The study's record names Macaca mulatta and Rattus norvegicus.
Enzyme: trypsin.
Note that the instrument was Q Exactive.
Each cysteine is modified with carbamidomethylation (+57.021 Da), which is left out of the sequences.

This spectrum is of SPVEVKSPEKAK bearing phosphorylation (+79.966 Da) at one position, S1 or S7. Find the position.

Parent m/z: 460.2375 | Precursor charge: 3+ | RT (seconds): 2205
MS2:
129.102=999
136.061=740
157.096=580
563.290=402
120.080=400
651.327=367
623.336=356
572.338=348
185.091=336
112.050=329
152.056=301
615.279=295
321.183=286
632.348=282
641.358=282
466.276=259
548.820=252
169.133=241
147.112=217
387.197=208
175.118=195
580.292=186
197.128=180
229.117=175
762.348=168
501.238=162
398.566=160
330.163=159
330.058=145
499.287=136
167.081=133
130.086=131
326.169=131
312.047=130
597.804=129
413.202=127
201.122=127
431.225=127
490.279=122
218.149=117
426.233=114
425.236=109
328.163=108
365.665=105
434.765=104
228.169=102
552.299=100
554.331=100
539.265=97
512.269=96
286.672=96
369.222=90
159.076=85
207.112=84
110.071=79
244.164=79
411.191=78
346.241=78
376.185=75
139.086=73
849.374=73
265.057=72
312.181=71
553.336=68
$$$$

Modification at S7 explains b(2) at 185.091, b(4) at 413.202 and y(10)++ at 597.804; modification at S1 does not. The peptide is SPVEVKS[+79.9663]PEKAK; the site is S7.

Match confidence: 0.99
Peaks accounted for:
129.10	y(1)-H2O
130.09	y(1)-NH3
147.11	y(1)
157.10	a(2)
167.08	b(2)-H2O
185.09	b(2)
201.12	y(2)-NH3
218.15	y(2)
286.67	y(5)++
321.18	y(6)-H3PO4++
326.17	internal PVE
346.24	y(3)
413.20	b(4)
425.24	internal PVEV
426.23	internal PEKA
431.23	y(11)+++
434.77	y(8)-H3PO4++
499.29	y(9)-H3PO4++
512.27	b(5)
539.27	y(9)-H2O++
548.82	y(10)-H3PO4++
554.33	y(5)-H2O
572.34	y(5)
597.80	y(10)++
623.34	b(6)-NH3
641.36	y(6)-H3PO4